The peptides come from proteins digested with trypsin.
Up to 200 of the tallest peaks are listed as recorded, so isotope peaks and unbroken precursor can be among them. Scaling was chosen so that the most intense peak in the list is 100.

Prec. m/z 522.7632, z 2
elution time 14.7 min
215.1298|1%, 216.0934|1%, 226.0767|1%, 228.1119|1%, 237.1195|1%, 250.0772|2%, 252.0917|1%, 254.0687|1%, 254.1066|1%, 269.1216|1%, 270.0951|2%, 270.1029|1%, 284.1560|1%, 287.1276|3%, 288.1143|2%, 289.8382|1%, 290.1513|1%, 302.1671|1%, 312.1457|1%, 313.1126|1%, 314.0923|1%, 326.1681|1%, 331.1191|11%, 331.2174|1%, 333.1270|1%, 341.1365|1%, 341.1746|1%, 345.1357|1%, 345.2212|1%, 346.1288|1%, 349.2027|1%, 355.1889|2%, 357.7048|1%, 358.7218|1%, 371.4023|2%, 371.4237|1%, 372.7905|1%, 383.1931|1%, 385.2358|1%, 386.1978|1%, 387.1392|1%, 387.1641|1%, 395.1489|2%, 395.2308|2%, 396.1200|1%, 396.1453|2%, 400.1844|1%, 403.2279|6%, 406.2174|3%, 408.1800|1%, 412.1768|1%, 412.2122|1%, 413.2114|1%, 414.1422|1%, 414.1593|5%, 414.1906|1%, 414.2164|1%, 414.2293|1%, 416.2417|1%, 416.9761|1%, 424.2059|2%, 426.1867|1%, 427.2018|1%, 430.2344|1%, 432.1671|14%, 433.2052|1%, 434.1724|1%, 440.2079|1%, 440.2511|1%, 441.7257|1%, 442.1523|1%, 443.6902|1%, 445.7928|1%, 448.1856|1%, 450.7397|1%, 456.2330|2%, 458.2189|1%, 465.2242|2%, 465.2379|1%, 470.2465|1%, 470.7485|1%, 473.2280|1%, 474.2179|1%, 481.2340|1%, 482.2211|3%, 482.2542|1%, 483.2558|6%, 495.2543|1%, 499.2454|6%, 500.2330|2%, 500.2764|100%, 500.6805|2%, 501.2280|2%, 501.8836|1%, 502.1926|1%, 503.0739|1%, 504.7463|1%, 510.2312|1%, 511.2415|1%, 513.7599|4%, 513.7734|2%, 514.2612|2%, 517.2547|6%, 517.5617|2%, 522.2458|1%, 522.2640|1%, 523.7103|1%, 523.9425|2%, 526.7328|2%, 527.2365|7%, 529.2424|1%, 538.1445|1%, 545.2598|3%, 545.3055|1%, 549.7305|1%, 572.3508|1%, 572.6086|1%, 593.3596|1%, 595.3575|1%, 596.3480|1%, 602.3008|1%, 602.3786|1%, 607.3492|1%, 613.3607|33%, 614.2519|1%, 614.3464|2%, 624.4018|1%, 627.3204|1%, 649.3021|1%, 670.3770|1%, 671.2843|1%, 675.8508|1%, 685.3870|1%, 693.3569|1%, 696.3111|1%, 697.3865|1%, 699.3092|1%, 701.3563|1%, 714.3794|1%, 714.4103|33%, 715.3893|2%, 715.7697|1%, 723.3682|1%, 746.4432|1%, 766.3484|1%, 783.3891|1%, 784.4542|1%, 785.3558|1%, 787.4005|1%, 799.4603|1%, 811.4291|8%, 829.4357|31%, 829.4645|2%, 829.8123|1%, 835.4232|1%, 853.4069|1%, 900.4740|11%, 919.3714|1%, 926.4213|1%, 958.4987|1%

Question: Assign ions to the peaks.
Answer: y3 403.2279, y4 500.2764, y5 613.3607, y6 714.4103, y6++ 357.7048, y7 829.4357, y8 900.4740, y8++ 450.7397, b3 216.0934, b4 331.1191, b5 432.1671, b6 545.2598, y2-NH3 287.1276, y3-NH3 386.1978, y4-NH3 483.2558, y5-H2O 595.3575, y6-NH3 697.3865, y7-H2O 811.4291, y7-H2O++ 406.2174, y9-H2O++ 470.2465, b4-H2O 313.1126, b5-H2O 414.1593, b6-H2O 527.2365, b8-H2O 723.3682, a6 517.2547, parent-H2O++ 513.7599, int. ADT 288.1143, int. PVE 326.1681, int. GADT 345.1357, y9-H2O++ isotope 470.7485, parent-H2O++ isotope 514.2612

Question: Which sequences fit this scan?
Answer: SGADTLPVER, 0.99

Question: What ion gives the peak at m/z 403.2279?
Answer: That peak, m/z 403.2279, is y3: the last 3 residues (VER), charge 1+.

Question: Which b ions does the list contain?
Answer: b3, b4, b5 and b6.

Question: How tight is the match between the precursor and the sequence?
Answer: The m/z calculates to 522.7696, so the error is -12.3 ppm.